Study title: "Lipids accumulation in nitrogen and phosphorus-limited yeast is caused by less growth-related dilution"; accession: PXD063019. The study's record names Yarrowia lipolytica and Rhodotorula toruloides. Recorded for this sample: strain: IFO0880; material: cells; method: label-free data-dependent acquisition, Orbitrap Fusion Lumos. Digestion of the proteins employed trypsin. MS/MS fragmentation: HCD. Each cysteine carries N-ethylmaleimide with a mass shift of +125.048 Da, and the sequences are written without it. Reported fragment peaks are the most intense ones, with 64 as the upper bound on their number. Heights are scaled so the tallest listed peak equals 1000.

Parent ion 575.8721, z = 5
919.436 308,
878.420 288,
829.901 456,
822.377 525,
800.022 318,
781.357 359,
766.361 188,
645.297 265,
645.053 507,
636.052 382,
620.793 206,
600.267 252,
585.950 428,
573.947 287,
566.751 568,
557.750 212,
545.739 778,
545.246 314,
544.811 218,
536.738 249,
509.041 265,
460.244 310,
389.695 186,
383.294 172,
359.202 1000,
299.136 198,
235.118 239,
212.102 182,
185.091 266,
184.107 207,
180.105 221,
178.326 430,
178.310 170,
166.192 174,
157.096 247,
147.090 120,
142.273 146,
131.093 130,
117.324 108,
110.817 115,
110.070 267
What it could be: {"SPNPPSASSSAHPPPSSHPHPTSSSTPSR": "very likely"}
Monoisotopic mass: 2874.3281 Da | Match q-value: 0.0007 | Protein match: Uridine kinase (FGENESH: predicted gene_1.234, A0A0K3C6A2) | Location: 4-32 | Protein's organism: Rhodotorula toruloides | Observed mass: 2874.324 Da | Order taken from the database: S1-P2, P4-H12, P15-H20, P21-S25, P27-R29
Peak identities:
359.202 → y3
829.901 → y16²⁺
585.950 → y17³⁺
781.357 → y15²⁺
460.244 → y4
919.436 → y9
878.420 → y17²⁺
110.070 → Imm-H
185.091 → b2
600.267 → b13-H2O²⁺
157.096 → a2
180.105 → y3²⁺
299.136 → b3